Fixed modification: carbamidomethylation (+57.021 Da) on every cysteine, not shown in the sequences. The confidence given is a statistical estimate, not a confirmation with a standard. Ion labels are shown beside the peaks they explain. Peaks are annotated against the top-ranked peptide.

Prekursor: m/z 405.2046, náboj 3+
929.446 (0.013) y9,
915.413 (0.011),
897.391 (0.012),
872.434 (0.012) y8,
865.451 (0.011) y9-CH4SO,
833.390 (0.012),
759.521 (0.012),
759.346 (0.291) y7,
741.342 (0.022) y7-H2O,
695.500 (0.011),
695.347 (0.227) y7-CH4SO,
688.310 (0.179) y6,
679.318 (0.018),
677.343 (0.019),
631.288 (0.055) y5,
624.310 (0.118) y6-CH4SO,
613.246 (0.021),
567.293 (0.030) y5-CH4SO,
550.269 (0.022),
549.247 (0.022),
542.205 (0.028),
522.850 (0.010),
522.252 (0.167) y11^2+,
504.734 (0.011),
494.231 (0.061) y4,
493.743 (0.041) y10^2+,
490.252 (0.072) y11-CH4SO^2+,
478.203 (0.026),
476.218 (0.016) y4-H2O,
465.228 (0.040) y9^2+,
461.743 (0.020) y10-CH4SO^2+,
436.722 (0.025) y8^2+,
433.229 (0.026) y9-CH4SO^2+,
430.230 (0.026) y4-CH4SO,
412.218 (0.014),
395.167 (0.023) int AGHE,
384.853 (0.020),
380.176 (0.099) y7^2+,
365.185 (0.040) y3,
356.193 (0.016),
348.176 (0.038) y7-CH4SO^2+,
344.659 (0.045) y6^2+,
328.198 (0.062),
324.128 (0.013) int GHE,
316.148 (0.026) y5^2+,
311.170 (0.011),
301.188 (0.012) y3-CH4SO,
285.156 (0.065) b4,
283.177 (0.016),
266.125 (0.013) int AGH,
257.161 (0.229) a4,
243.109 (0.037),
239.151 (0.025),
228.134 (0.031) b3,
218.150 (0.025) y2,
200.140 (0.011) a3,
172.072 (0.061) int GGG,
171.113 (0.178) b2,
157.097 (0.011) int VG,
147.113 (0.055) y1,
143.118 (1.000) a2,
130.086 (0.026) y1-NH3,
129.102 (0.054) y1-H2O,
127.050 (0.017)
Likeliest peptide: AVGGGIAGHEM(ox)AK
Match confidence: 99%
Alternative assignments: none
Modified residues: oxidation on M11 | Molecular formula: C50H84N16O17S | Monoisotopic mass: 1212.5921 Da | Intensity explained: 89% | Bond coverage: 11 of 12 | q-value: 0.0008 | Protein: Glycine zipper domain-containing protein (RvY_13337-1, A0A1D1VW31) | Residues: 53-65 | Species: Ramazzottius varieornatus | Order not fixed by the main ion series: A1-V2

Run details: Species in the dataset: Ramazzottius varieornatus and Hypsibius exemplaris. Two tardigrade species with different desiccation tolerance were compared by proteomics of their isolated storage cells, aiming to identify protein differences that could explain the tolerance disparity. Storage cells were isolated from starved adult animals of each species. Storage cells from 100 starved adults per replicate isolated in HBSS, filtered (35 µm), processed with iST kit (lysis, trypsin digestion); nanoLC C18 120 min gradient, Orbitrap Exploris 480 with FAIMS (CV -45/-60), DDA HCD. Digestion of the proteins employed trypsin. Acquired on Orbitrap Exploris 480 with HCD.